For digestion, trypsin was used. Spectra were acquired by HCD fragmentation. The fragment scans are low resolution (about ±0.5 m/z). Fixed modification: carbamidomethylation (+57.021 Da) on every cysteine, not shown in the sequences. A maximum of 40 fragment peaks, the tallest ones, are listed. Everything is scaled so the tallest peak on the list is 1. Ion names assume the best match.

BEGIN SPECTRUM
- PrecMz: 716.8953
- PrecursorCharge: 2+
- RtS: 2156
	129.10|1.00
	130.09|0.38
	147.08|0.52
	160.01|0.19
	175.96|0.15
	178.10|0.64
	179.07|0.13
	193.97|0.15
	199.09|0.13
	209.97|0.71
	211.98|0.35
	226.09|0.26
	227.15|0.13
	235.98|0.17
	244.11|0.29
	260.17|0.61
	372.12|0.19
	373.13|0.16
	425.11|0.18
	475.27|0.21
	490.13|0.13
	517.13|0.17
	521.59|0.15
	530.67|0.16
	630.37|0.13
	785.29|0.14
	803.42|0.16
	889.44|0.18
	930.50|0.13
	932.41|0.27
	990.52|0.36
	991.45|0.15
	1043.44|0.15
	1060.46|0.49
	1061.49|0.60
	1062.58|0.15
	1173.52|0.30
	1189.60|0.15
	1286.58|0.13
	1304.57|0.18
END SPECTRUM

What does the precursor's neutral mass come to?
1431.776 Da, found by subtracting 1.00728 from the m/z and multiplying the difference by 2.

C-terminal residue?
Lysine (K)

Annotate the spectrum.
y1 147.08, y2 260.17, y5 630.37, y7 889.44, y8 990.52, y9 1061.49, y10 1189.60, y11 1304.57, b2 244.11, b3 372.12, b7 803.42, b8 932.41, b9 1060.46, b9++ 530.67, b10 1173.52, b11 1286.58, y1-H2O 129.10, b2-H2O 226.09, b4-H2O 425.11, b7-H2O 785.29, b9-NH3 1043.44, y8 M+1 991.45, y9 M+1 1062.58

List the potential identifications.
KDKATCVEQILK
Assignment confidence: confident

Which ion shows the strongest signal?
The identity of the m/z 129.10 peak is y1-H2O: the last residue (K), charge 1+ after loss of water.

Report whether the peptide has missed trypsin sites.
2, on the C-terminal side of K1 and K3.

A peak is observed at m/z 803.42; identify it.
At m/z 803.42: b7, corresponding to the first 7 residues (KDKATCV), charge 1+.

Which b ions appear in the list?
b2, b3, b7, b8, b9, b10 and b11.